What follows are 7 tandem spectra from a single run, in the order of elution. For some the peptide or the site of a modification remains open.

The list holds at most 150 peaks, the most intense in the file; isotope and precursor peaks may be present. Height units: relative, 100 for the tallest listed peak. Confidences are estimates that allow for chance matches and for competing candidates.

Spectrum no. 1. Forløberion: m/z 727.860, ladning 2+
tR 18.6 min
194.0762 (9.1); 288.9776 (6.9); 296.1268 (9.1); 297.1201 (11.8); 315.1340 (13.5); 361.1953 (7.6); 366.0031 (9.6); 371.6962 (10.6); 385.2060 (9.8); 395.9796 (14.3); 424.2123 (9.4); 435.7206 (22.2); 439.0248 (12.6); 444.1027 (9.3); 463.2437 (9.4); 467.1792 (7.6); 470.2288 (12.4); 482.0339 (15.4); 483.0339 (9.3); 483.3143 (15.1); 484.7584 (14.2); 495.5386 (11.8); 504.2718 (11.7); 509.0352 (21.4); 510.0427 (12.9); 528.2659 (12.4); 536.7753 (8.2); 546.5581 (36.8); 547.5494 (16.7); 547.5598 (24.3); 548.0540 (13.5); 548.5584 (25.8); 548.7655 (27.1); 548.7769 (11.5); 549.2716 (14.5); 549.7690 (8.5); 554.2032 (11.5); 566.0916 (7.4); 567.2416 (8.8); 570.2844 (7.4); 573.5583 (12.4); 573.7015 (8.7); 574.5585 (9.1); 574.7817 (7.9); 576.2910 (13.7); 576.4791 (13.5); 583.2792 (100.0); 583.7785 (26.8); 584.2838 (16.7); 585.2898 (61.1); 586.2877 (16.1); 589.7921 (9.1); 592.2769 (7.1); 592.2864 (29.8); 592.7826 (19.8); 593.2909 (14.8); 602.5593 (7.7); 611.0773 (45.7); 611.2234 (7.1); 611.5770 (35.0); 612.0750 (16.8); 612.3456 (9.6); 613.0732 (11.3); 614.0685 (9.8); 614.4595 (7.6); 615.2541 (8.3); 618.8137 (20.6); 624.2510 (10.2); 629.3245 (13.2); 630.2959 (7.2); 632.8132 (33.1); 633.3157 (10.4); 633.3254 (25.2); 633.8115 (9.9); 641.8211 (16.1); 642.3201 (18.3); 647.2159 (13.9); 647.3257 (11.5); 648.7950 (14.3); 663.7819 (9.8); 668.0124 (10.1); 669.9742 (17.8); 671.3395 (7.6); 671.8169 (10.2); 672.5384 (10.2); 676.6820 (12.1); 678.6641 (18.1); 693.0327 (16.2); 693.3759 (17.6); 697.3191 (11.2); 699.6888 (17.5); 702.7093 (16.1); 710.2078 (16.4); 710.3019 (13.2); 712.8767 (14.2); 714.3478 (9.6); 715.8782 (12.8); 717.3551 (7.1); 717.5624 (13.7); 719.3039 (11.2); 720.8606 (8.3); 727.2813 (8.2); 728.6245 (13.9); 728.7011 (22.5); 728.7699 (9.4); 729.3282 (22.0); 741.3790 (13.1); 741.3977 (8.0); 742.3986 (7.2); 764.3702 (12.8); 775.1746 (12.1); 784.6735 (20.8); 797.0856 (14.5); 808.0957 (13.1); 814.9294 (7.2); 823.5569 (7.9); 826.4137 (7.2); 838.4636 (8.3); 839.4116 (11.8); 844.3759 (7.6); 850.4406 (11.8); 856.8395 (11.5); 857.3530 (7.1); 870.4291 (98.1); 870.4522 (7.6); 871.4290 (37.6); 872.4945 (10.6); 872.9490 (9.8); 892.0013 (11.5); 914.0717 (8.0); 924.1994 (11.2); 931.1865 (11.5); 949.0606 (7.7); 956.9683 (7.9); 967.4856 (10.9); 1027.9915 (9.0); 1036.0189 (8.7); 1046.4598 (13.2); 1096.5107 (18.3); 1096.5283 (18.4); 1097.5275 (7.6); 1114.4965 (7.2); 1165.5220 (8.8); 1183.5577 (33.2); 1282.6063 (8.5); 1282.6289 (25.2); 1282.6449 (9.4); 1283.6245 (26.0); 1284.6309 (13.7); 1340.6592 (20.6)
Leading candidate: RVGGLEEEPESVGP
Estimated confidence: probable
Next best: none
Calculated monoisotopic mass: 1453.7049 Da
Bond coverage: 7 of 13
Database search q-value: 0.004
Marked peaks: 585.2898 = y6 | 612.3456 = b6 | 741.3790 = b7 | 870.4291 = b8 | 435.7206 = b8++ | 967.4856 = b9 | 1096.5283 = b10 | 548.7655 = b10++ | 1183.5577 = b11 | 592.2864 = b11++ | 1282.6289 = b12 | 641.8211 = b12++ | 470.2288 = y5-H2O | 583.2792 = b11-H2O++ | 632.8132 = b12-H2O++ | 549.2716 = b10++ 13C | 549.7690 = b10++ 13C2 | 583.7785 = b11-H2O++ 13C | 584.2838 = b11-H2O++ 13C2 | 586.2877 = y6 13C | 592.7826 = b11++ 13C | 633.3157 = b12-H2O++ 13C | 633.8115 = b12-H2O++ 13C2 | 642.3201 = b12++ 13C | 871.4290 = b8 13C | 1097.5275 = b10 13C | 1283.6245 = b12 13C | 1284.6309 = b12 13C2

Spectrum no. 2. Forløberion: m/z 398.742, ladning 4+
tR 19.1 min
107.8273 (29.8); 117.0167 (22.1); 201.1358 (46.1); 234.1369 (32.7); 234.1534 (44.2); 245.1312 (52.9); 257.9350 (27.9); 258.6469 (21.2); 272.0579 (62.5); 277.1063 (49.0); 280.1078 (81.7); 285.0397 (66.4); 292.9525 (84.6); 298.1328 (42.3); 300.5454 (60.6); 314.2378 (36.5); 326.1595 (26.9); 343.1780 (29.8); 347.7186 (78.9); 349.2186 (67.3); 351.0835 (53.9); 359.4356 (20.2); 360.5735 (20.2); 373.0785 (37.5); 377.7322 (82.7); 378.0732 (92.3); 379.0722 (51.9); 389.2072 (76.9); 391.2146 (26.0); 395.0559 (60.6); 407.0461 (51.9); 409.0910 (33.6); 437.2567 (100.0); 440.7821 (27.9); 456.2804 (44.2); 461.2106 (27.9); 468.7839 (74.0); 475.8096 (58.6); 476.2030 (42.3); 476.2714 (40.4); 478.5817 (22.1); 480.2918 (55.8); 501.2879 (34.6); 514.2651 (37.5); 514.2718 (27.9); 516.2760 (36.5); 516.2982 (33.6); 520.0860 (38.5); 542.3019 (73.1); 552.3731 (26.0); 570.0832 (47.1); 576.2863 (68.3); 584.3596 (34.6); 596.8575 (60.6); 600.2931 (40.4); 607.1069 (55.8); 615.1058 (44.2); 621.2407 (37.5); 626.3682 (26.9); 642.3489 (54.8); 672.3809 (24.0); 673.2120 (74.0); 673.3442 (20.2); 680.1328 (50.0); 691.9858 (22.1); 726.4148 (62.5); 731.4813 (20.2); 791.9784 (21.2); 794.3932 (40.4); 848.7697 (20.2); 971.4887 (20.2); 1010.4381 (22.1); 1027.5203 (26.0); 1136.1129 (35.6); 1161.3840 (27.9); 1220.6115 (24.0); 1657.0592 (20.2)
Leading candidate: unassigned

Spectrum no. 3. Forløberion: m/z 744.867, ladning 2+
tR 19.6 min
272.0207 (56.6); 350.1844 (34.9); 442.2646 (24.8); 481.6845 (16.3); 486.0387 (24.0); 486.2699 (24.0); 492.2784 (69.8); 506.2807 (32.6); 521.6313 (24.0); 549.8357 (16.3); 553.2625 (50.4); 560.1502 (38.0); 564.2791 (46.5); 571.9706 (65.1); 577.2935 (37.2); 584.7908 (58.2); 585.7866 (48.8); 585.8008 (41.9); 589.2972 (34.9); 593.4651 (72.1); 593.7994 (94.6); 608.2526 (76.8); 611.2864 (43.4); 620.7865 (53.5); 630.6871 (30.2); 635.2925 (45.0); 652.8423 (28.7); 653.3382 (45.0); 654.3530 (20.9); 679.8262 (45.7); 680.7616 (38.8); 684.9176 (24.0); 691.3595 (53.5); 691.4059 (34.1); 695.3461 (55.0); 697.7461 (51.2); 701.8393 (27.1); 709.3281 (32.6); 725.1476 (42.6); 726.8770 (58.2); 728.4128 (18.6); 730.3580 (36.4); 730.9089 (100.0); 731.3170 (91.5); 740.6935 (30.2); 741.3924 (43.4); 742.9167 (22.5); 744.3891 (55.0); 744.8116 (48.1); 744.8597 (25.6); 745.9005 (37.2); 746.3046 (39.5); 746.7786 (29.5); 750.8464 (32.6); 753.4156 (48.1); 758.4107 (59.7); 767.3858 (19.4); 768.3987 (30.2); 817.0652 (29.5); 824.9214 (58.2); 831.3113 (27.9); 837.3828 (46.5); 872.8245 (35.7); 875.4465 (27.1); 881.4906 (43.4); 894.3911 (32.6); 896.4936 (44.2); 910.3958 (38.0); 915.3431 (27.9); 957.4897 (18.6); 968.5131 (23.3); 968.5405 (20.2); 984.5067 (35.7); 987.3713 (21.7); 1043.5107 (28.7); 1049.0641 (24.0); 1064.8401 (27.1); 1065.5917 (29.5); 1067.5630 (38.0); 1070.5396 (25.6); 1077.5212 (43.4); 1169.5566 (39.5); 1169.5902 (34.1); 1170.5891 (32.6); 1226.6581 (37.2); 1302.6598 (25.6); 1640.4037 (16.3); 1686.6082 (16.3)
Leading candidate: ADPRLTNLSSNSDV
Estimated confidence: probable
Next best: none
Calculated monoisotopic mass: 1487.7216 Da
Bond coverage: 6 of 13
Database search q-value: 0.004
Organism: Mus musculus
Marked peaks: 608.2526 = y6 | 1302.6598 = y12 | 654.3530 = b6 | 768.3987 = b7 | 881.4906 = b8 | 968.5131 = b9 | 1169.5902 = b11 | 1170.5891 = b11 13C

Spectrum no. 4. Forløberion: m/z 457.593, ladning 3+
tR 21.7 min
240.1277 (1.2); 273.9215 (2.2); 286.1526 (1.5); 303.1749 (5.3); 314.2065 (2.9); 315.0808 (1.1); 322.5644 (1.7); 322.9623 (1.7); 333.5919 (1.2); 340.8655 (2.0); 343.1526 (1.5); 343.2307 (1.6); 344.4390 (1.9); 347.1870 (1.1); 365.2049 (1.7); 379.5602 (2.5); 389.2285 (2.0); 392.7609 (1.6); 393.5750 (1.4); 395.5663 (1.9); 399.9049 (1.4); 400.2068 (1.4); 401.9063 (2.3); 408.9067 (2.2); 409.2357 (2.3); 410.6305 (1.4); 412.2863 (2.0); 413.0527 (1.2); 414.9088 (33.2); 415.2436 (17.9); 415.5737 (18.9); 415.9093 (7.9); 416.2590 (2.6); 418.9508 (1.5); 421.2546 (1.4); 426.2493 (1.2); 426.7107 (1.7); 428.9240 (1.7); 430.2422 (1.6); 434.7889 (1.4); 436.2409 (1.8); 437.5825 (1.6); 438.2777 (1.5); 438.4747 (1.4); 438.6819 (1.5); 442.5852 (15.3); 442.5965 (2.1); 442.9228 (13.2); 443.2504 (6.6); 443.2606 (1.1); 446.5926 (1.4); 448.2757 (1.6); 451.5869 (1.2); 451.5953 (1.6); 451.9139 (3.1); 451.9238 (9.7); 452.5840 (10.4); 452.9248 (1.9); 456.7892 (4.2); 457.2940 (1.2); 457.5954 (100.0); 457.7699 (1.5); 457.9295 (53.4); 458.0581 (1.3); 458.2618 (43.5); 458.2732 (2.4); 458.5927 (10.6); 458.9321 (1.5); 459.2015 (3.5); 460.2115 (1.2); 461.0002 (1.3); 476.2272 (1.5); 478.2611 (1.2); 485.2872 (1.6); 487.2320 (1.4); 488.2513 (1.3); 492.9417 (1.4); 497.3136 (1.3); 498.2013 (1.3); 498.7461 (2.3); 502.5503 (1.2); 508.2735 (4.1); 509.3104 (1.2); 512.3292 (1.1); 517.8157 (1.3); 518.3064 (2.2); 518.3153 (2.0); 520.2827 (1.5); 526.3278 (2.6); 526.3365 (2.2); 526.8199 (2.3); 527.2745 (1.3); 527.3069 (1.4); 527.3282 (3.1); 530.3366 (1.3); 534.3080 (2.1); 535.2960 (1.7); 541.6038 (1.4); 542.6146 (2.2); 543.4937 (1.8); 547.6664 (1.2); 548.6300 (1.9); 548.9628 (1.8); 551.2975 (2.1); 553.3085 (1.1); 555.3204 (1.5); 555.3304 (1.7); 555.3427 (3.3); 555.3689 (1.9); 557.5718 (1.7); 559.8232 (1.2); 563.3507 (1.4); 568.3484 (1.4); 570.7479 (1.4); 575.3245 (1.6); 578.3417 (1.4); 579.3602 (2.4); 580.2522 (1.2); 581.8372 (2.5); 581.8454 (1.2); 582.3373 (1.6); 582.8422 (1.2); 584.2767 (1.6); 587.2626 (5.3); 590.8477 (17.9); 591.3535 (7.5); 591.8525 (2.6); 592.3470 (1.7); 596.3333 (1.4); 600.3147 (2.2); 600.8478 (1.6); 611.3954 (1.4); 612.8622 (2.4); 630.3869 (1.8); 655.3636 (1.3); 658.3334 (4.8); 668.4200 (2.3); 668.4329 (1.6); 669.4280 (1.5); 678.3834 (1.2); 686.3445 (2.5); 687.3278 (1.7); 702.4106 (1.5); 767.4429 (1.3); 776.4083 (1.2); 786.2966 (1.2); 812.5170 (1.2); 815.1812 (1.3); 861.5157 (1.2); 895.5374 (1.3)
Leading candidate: [Acetyl]-MERQVLRLRQ
Estimated confidence: favoured
Next best: none
Marked peaks: 303.1749 = y2 | 416.2590 = y3 | 343.2307 = y5++ | 392.7609 = y6++ | 459.2015 = b3 | 587.2626 = b4 | 400.2068 = b6++ | 478.2611 = b7++ | 612.8622 = b9++ | 286.1526 = y2-NH3 | 555.3304 = y4-NH3 | 668.4200 = y5-NH3 | 895.5374 = y7-NH3 | 448.2757 = y7-NH3++ | 526.3278 = y8-NH3++ | 590.8477 = y9-NH3++ | 451.5953 = precursor-H2O+++ | 451.9238 = precursor-NH3+++ | 457.5954 = precursor+++ | 457.9295 = precursor+++ 13C | 458.2618 = precursor+++ 13C2 | 458.5927 = precursor+++ 13C3 | 591.3535 = y9-NH3++ 13C | 591.8525 = y9-NH3++ 13C2 | 669.4280 = y5-NH3 13C

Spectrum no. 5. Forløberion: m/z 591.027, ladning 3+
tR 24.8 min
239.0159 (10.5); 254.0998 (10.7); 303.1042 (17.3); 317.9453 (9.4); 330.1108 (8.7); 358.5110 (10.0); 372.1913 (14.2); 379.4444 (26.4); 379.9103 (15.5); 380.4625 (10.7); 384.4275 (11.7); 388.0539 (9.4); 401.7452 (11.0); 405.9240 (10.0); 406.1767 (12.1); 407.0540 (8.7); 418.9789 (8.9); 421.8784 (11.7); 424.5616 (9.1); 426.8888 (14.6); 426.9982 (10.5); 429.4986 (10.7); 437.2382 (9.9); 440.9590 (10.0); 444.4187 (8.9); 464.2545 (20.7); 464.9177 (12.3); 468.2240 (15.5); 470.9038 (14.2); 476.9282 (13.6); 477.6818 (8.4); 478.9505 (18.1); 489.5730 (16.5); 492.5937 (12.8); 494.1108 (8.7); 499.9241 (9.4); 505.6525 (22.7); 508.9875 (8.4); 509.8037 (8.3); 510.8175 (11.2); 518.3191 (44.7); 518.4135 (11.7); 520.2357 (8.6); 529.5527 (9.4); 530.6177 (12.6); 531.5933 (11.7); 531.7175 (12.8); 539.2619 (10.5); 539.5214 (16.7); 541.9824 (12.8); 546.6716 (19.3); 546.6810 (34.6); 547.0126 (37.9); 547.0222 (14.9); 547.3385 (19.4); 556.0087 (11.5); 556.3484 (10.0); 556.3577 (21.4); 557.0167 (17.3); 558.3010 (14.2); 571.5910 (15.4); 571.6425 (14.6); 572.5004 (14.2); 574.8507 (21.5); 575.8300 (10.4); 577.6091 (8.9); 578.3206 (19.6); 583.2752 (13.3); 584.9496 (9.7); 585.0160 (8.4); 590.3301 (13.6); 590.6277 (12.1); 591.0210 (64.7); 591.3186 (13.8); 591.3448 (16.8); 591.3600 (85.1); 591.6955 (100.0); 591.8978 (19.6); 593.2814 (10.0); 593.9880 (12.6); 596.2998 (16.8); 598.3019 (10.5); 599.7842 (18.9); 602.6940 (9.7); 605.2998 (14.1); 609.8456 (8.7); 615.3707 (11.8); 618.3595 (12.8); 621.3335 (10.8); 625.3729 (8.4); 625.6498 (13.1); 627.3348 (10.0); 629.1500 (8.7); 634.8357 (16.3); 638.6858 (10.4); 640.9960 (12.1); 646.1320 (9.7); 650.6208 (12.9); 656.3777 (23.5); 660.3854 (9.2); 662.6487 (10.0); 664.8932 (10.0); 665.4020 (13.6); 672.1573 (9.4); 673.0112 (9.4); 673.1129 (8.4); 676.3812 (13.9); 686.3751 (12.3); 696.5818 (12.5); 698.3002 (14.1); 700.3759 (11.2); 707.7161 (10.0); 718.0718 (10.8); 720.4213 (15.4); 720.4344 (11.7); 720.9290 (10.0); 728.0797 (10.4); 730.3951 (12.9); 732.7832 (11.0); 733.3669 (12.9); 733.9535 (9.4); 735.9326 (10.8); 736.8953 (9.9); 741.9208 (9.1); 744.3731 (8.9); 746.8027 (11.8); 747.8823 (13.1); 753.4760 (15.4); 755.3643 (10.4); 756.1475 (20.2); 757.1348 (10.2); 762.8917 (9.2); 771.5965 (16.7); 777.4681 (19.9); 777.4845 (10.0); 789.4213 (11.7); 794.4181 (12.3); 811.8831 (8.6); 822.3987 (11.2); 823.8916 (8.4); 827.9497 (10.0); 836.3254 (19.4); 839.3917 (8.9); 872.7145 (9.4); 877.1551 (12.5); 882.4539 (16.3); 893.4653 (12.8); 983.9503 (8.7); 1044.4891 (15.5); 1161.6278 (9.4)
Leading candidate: unidentified

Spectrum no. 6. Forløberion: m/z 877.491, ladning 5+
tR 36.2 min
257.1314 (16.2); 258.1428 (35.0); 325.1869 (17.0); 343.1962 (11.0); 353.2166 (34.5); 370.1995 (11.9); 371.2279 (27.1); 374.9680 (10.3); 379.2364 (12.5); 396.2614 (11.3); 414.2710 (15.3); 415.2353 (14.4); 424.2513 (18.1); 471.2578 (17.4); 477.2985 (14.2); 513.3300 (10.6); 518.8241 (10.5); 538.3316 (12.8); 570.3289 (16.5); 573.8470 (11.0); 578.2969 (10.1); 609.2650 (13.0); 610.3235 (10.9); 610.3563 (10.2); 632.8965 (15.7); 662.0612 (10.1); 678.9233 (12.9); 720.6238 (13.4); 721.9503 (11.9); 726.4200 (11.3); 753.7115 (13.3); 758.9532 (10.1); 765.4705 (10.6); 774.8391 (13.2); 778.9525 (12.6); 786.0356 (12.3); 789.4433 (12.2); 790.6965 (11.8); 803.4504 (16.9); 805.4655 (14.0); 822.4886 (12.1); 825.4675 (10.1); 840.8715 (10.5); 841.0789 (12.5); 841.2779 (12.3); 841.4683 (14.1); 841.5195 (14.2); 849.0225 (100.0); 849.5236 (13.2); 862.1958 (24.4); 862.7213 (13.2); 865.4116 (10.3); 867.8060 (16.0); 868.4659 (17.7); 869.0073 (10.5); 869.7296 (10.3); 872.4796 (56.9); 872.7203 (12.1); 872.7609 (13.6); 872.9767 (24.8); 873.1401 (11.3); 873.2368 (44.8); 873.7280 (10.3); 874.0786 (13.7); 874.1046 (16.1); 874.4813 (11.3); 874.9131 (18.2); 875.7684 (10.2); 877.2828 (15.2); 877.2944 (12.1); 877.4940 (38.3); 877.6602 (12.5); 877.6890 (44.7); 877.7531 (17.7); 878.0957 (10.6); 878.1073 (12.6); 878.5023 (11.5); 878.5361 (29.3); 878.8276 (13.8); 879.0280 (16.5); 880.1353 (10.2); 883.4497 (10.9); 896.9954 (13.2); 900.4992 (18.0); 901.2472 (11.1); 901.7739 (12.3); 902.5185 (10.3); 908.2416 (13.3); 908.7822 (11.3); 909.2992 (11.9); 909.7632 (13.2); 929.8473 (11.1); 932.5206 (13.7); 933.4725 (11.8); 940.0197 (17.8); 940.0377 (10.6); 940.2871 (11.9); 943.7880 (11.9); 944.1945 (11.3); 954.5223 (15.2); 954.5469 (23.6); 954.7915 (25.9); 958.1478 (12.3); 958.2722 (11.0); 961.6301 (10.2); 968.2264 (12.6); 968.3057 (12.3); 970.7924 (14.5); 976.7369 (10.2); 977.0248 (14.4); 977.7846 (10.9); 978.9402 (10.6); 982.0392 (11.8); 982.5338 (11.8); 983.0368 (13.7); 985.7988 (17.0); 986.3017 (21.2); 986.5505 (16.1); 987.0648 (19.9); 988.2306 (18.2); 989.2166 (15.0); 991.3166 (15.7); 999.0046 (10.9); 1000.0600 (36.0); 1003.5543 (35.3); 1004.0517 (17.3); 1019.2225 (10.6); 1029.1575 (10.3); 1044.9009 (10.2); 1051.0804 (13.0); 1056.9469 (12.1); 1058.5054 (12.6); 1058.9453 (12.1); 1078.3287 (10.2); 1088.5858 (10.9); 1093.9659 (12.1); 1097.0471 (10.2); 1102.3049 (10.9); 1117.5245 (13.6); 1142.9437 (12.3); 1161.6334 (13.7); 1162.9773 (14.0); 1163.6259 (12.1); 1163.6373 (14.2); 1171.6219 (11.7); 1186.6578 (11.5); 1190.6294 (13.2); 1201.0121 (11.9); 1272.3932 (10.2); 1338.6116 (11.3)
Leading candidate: unknown

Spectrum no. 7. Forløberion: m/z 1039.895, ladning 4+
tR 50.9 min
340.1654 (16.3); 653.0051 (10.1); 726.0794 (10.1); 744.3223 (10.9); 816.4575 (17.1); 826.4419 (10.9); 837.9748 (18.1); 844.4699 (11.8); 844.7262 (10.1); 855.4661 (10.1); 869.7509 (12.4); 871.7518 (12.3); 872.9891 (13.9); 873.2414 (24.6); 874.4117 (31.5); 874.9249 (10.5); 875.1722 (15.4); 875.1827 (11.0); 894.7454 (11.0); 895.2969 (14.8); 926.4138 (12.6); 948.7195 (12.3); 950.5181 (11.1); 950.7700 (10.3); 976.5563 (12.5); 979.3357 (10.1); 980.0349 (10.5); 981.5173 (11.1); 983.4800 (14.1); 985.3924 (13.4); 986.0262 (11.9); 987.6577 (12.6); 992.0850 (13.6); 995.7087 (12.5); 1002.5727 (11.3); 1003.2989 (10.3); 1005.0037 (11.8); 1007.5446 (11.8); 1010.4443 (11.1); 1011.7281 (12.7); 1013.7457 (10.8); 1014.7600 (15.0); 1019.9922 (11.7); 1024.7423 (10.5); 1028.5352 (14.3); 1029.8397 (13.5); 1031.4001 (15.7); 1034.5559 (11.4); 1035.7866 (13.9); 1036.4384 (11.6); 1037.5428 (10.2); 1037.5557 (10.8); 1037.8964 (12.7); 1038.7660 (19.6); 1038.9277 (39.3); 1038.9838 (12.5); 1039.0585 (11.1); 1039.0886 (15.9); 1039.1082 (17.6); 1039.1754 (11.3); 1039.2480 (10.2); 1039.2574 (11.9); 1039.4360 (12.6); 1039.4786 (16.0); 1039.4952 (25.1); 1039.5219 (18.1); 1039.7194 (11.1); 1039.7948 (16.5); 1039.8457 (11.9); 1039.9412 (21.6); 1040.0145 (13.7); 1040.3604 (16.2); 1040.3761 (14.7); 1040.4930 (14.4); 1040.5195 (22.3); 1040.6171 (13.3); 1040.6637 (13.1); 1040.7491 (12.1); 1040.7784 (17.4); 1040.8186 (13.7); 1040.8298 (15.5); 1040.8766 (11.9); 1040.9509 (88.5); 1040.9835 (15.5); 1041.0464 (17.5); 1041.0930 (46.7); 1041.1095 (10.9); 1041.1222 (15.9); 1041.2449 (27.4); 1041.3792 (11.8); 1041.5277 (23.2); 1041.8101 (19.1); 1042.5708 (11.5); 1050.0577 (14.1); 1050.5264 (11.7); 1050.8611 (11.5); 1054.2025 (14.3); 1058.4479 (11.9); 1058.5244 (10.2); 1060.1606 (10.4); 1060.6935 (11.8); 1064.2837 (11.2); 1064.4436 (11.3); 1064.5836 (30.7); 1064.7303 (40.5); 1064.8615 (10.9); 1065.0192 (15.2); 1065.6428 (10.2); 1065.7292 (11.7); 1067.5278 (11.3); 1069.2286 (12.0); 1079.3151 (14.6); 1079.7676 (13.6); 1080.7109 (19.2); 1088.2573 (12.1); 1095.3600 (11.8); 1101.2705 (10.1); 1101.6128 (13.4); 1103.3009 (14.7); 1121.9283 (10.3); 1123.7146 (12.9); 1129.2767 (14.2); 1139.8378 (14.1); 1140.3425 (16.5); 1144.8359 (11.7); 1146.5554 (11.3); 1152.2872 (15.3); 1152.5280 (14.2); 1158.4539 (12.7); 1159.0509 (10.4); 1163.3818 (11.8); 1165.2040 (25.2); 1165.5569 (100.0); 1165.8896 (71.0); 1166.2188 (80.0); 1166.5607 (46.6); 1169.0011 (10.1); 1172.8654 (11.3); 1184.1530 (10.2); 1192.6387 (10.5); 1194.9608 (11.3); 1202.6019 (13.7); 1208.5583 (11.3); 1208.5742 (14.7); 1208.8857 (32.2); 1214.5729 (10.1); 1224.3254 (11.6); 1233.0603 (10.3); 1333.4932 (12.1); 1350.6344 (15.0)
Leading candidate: no peptide assigned

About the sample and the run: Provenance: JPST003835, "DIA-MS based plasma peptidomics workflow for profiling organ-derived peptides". The sample analysed here came from Mus musculus. Experimental condition: material: cerebellum; extract: endogenous peptide extract. Digestion enzyme: none used. The instrument in this experiment was timsTOF HT.